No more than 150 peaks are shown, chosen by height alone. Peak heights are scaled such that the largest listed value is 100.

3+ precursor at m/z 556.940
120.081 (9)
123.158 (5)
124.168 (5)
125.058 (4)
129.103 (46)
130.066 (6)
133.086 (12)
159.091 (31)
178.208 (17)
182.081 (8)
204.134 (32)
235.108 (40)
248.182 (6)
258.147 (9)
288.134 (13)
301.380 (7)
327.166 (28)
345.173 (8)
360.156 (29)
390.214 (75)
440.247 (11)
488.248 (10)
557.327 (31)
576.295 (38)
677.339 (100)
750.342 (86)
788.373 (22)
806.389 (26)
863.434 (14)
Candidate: DFKPFDLETWWGK (0.99)
Modifications: none
Backbone bonds with an ion: 7 of 12
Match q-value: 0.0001
Measured neutral mass: 1667.798 Da
Order not shown by the fragments: D1-P4, F5-D6, G12-K13
Ions assigned: 677.339 is y5; 750.342 is b6; 390.214 is y3; 129.103 is y1-H2O; 235.108 is a2; 576.295 is y4; 204.134 is y2; 159.091 is immonium W; 360.156 is int(PFD); 806.389 is y6; 788.373 is y6-H2O; 863.434 is b7; 288.134 is int(TW); 488.248 is b4; 120.081 is immonium F

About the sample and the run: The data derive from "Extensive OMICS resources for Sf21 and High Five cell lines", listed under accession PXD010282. The study covers Spodoptera frugiperda and Trichoplusia ni. Digestion enzyme: trypsin. Note that fragments of known charge are reported as if singly charged.